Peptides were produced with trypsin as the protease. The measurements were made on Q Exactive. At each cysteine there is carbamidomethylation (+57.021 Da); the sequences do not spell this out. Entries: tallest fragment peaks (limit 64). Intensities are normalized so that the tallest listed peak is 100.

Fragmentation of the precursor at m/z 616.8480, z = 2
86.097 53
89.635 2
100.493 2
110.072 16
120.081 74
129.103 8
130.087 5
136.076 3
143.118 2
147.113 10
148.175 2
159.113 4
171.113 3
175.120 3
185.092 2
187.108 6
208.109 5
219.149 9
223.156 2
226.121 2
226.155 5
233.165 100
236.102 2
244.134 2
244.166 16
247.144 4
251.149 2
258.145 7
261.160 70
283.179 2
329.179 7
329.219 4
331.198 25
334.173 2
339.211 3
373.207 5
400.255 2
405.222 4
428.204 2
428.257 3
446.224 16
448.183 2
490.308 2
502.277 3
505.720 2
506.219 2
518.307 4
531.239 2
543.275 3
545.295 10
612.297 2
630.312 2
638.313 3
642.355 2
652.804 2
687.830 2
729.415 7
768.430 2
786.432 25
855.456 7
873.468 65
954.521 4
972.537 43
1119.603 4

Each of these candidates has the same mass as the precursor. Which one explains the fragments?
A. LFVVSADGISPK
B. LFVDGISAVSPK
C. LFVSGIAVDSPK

Result: C, LFVSGIAVDSPK. Looking at matched b and y ions, we get 7 for A, 7 for B and 11 for C.

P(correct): 99%
Ions assigned: 86.10 immonium L/I | 120.08 immonium F | 129.10 y1-H2O | 130.09 y1-NH3 | 143.12 int. GI-CO | 147.11 y1 | 159.11 int. VS-CO | 171.11 int. GI | 185.09 int. SP | 187.11 int. VS | 219.15 int. FV-CO | 226.16 y2-H2O | 233.17 a2 | 244.17 y2 | 247.14 int. FV | 258.15 int. SGI | 261.16 b2 | 329.18 int. SGIA | 331.20 y3 | 446.22 y4 | 545.30 y5 | 729.42 y7 | 768.43 y8-H2O | 786.43 y8 | 855.46 y9-H2O | 873.47 y9 | 954.52 y10-H2O | 972.54 y10 | 1119.60 y11